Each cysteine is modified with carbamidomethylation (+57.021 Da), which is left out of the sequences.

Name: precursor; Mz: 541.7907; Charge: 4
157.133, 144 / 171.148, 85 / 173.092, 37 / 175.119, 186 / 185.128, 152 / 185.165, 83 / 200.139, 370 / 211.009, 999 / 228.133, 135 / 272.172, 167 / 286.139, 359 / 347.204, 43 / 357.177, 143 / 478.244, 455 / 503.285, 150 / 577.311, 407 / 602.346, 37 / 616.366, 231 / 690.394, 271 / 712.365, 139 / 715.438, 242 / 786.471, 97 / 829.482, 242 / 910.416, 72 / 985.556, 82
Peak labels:
mz,ion
175.119,y1 +R
347.204,y3 +TA
478.244,y4 +M
577.311,y5 +V
690.394,y6 +L
228.133,b2 +NL
200.139,a2
Assignment: NLYDGVAIKDVNTALVMTAR
Match confidence: about even, 45%
Other possibilities: NLYDGVALKDVNTALVMTAR, about even, 45%
Observed mass: 2163.134 Da

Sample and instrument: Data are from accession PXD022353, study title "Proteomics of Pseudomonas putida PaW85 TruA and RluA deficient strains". Sample: Pseudomonas putida KT2440. Sample conditions: strain: PaW85 (KT2440 isogenic); material: whole cells; genotype: truA deletion; medium: M9 glucose + casamino acids; time: mid-log phase. Proteolysis was carried out with trypsin. Acquisition instrument: LTQ Orbitrap XL.